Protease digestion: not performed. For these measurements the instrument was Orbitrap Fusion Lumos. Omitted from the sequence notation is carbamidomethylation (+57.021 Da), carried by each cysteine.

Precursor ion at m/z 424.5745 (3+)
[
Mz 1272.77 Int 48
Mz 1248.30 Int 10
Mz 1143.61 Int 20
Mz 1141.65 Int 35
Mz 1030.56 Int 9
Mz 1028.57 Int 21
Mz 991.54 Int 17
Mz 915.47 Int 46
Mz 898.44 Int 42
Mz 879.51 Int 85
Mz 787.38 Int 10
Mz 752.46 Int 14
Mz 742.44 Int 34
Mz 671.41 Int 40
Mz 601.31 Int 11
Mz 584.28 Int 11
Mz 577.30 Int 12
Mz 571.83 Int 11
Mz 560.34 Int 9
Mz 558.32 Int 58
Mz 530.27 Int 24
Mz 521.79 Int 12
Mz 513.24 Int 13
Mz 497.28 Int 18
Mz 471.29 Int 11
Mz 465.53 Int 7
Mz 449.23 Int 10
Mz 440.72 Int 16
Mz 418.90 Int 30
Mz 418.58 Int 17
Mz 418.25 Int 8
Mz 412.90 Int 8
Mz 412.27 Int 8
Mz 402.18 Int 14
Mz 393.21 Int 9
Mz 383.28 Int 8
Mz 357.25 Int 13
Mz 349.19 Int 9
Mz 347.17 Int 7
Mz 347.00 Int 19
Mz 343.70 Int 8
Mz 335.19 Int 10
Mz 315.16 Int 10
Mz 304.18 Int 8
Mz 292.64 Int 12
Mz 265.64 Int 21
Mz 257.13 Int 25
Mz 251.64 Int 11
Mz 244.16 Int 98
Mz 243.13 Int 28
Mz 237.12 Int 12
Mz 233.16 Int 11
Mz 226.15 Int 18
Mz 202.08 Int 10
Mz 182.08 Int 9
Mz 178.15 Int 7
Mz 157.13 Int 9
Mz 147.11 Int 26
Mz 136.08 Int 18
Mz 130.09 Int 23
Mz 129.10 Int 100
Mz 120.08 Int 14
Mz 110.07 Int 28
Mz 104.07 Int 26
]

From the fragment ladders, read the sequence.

The precursor has m/z 424.5745 and charge 3+, which gives a neutral mass of 1270.702 Da.

y ions: C-terminus first, starting mass water plus a proton (19.018):
y1 147.11: +128.09 = K
y2 244.16: +97.05 = P
y3 357.25: +113.09 = L/I
y4 471.29: +114.04 = N
y5 558.32: +87.03 = S
y6 671.41: +113.09 = L/I
y7 742.44: +71.03 = A
y8 879.51: +137.07 = H
y10 1143.61: +264.10 = possibly T + Y
The last y ion falls 128.10 short of MH+, which corresponds to K

Starting from a proton (1.007), the b series reads from the N-terminus:
b? 393.21: +392.20 = an unassigned stretch
b? 530.27: +137.06 = H
b? 601.31: +71.04 = A
b? 915.47: +314.16 = possibly K + W
Remaining mass between the last b ion and MH+ - H2O: 338.23 = an unassigned stretch

From these steps alone: K[264.10 Da]HALSNLPK. Leu and Ile weigh the same, so both are written L.

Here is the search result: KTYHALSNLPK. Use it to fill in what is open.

Gap 264.10 -> TY (264.111)
Total: 1270.703 Da calculated, 1270.702 Da from the precursor.

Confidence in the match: 99%
Ions assigned: [(147.11, "y1"), (244.16, "y2"), (357.25, "y3"), (471.29, "y4"), (558.32, "y5"), (671.41, "y6"), (742.44, "y7"), (879.51, "y8"), (521.79, "y9(2+)"), (1143.61, "y10"), (393.21, "b3"), (530.27, "b4"), (265.64, "b4(2+)"), (601.31, "b5"), (915.47, "b8"), (129.10, "y1-18"), (130.09, "y1-17"), (226.15, "y2-18"), (513.24, "b4-17"), (257.13, "b4-17(2+)"), (584.28, "b5-17"), (292.64, "b5-17(2+)"), (349.19, "b6-17(2+)"), (898.44, "b8-17"), (449.23, "b8-18(2+)"), (418.90, "parent-17(3+)"), (202.08, "int. SN"), (315.16, "int. LSN"), (402.18, "int. TYH"), (110.07, "imm H"), (136.08, "imm Y")]